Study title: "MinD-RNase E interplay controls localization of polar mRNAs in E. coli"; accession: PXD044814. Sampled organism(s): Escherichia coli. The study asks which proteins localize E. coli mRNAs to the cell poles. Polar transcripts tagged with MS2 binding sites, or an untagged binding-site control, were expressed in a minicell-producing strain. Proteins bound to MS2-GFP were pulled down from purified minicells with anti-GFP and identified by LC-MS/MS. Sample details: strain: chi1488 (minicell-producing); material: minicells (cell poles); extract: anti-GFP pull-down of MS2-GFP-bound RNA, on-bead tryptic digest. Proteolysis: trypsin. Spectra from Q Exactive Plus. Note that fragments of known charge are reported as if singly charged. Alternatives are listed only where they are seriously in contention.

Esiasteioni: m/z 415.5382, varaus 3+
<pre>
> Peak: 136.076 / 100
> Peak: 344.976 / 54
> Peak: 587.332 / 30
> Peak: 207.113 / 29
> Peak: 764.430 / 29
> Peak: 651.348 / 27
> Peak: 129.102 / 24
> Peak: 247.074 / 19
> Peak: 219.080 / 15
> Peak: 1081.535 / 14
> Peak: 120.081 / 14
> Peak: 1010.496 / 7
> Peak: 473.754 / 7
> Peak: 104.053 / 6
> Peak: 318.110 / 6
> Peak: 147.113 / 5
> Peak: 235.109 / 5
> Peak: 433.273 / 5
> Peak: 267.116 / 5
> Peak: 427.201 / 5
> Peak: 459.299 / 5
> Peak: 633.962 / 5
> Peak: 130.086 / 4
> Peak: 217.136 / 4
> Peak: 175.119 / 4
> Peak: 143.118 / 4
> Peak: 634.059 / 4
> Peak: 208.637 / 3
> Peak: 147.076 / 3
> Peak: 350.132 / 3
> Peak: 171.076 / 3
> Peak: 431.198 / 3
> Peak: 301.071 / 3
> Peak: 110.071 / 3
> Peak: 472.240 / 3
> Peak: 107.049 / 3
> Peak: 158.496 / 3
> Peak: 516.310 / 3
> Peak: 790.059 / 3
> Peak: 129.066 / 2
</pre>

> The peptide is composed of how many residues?
11 residues in total.

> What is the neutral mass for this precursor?
Result 1243.593 Da; calc: (m/z − 1.00728) × 3.

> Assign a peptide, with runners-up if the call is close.
* YADMLAM[+15.9949]SAKK	99%

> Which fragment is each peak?
- 104.053: imm. M
- 129.102: y1-H2O
- 130.086: y1-NH3
- 136.076: imm. Y
- 147.113: y1
- 207.113: a2
- 219.080: int. AM[+15.9949]
- 235.109: b2
- 247.074: int. DM
- 318.110: int. ADM
- 350.132: b3
- 433.273: y4
- 516.310: y5-CH4SO
- 651.348: y6
- 764.430: y7
- 1010.496: y9
- 1081.535: y10